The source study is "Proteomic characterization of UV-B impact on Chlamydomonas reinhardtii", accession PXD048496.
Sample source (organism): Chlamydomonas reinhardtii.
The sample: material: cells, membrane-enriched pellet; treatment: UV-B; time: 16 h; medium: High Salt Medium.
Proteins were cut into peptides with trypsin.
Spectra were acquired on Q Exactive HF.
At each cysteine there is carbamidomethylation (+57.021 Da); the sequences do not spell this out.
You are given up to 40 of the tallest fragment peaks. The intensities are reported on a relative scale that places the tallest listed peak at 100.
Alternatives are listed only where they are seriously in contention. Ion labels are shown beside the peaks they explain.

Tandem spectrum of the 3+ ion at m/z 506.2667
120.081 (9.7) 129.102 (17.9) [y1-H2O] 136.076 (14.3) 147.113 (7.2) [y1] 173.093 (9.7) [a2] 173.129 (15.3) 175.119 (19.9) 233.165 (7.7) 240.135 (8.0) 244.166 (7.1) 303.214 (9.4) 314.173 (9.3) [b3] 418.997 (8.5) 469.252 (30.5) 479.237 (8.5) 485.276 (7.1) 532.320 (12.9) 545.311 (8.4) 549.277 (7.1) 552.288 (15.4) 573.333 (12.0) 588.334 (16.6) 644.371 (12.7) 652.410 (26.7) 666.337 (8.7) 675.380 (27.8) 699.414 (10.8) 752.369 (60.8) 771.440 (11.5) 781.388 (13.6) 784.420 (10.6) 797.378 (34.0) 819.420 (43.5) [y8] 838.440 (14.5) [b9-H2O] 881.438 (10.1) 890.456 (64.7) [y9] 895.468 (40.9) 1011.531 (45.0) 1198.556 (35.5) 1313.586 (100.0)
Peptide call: AELEALAGTEEGKAK (90%)
Modified residues: none
Share of listed intensity explained: 20%
Bonds covered: 4 of 14
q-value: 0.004
Order not shown by the fragments: A1-L3, E4-L6, G8-A14